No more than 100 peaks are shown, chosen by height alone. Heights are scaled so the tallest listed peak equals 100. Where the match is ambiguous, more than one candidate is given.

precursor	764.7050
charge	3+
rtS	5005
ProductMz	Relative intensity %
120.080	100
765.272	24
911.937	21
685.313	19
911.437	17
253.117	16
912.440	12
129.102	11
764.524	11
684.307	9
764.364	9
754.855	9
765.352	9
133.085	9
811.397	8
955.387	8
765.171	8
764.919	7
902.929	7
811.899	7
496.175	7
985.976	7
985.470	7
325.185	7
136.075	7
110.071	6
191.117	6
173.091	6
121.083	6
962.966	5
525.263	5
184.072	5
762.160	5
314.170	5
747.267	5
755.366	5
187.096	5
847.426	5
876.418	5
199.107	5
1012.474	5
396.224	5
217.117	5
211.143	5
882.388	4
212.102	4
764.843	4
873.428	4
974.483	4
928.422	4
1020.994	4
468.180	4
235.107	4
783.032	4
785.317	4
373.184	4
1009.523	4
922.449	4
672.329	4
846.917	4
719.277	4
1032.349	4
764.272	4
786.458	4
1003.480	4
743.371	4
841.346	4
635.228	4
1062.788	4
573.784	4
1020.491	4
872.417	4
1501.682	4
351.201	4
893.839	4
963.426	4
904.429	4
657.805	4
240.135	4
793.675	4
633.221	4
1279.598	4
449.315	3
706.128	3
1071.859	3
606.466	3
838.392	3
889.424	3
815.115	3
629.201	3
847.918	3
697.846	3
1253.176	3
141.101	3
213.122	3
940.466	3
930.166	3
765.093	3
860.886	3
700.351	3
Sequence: DQDHPTFNKITPNLAEFAFS [99%]
Molecular formula: C104H150N26O33; Cleavages seen: 8 of 19; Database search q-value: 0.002
Ions assigned:
120.08: immonium F
911.94: b16++ iso1
911.44: b16++
253.12: y2+
912.44: b16++ iso2
754.86: b13++
811.40: b14++
955.39: b8+
902.93: b16-NH3++
811.90: b14++ iso1
496.18: b4+
325.19: internal-PNL
110.07: immonium H
121.08: immonium F iso1
525.26: internal-PNLAE
314.17: internal-LAE
847.43: b15++ iso1
396.22: internal-PNLA
1020.99: b18++ iso1
468.18: a4+
235.11: y2-H2O+
672.33: internal-PNLAEF
846.92: b15++
841.35: b7+
1020.49: b18++
1279.60: b11-H2O+

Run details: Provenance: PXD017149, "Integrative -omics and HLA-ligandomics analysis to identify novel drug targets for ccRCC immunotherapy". The biological source of the sample is Homo sapiens. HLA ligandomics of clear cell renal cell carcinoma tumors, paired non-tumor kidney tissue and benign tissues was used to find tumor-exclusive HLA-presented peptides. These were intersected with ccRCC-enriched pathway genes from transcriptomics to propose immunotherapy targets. Conditions of this sample: material: tumor tissue; clinical group: clear cell renal cell carcinoma; extract: HLA class II peptides (Tü39 and L243 immunoprecipitation). No protease digestion was performed before the peptides were measured. Instrument and fragmentation method: LTQ Orbitrap, HCD.